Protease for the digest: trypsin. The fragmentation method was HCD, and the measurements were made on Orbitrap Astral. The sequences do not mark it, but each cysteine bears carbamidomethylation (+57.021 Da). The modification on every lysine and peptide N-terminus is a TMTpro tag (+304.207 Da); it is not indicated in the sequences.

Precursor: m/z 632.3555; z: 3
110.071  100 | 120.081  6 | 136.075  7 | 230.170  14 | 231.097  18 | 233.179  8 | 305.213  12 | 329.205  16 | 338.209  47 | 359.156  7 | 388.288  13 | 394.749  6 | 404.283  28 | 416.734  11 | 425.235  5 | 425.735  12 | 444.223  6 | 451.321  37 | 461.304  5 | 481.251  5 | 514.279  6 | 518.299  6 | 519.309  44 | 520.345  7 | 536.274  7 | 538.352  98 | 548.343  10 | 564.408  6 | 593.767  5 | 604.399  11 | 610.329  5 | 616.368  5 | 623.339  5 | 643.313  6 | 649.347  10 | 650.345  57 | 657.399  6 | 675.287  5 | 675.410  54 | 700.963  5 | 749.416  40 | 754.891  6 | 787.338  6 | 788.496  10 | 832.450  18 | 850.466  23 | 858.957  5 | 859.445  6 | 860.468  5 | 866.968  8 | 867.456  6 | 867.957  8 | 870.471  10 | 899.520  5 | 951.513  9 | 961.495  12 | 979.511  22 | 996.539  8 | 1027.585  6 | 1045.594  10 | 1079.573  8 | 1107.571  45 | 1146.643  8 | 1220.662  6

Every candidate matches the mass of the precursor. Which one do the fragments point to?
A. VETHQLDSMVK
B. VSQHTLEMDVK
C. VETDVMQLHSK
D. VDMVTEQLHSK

Option: D; peptide: VDMVTEQLHSK. The b and y ions that match come to 2 for A, 2 for B, 11 for C and 16 for D.

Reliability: 99%
Labelled peaks:
- 110.071: immonium H
- 538.352: y2
- 650.345: b3
- 675.410: y3
- 338.209: y3(2+)
- 1107.571: b7
- 519.309: b2
- 749.416: b4
- 451.321: y1
- 404.283: b1
- 850.466: b5
- 979.511: b6
- 231.097: TE internal
- 832.450: b5-H2O
- 329.205: y3-H2O(2+)
- 961.495: b6-H2O
- 305.213: tag ion
- 1045.594: y6
- 788.496: y4
- 951.513: a6
- 1079.573: a7
- 1146.643: y7
- 520.345: y2-H2O
- 359.156: TEQ internal
- 1027.585: y6-H2O
- 1220.662: b8
- 394.749: y4(2+)
- 657.399: y3-H2O
- 899.520: y5-NH3